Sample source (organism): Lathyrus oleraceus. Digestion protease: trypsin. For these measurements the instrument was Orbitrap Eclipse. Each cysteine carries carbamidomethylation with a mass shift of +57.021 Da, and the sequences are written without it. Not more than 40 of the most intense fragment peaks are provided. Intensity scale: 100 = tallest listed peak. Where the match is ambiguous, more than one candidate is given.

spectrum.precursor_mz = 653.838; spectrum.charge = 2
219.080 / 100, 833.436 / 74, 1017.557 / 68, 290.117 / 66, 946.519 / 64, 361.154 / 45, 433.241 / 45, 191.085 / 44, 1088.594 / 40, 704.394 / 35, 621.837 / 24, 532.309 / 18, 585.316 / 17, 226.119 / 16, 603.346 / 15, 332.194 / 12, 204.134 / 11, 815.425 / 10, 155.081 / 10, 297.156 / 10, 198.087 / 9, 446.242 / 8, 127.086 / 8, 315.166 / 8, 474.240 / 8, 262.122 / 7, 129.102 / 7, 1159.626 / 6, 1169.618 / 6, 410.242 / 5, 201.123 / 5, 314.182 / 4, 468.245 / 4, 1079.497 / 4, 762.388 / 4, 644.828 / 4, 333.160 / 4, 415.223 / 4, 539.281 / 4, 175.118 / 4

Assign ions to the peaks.
204.134 y2 +GK
332.194 y3 +Q
433.241 y4 +T
532.309 y5 +V
603.346 y6 +A
704.394 y7 +T
833.436 y8 +E
946.519 y9 +I
1017.557 y10 +A
1088.594 y11 +A
1159.626 y12 +A
219.080 b2 +M(+15.99)A
290.117 b3 +A
361.154 b4 +A
474.240 b5 +I
129.102 y1-H2O
314.182 y3-H2O
315.166 y3-NH3
815.425 y8-H2O
155.081 b2-CH4SO
226.119 b3-CH4SO
297.156 b4-CH4SO
410.242 b5-CH4SO
539.281 b6-CH4SO
191.085 a2
262.122 a3
333.160 a4
446.242 a5
621.837 precursor-CH4SO++
644.828 precursor-H2O++
201.123 int(VT)

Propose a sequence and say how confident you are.
M(+15.99)AAAIETAVTQGK (prob. 99%)

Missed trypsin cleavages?
No site was missed.

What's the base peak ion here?
The ion observed at m/z 219.080 is b2. It represents the first 2 residues (MA), charge 1+.

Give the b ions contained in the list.
b2, b3, b4 and b5.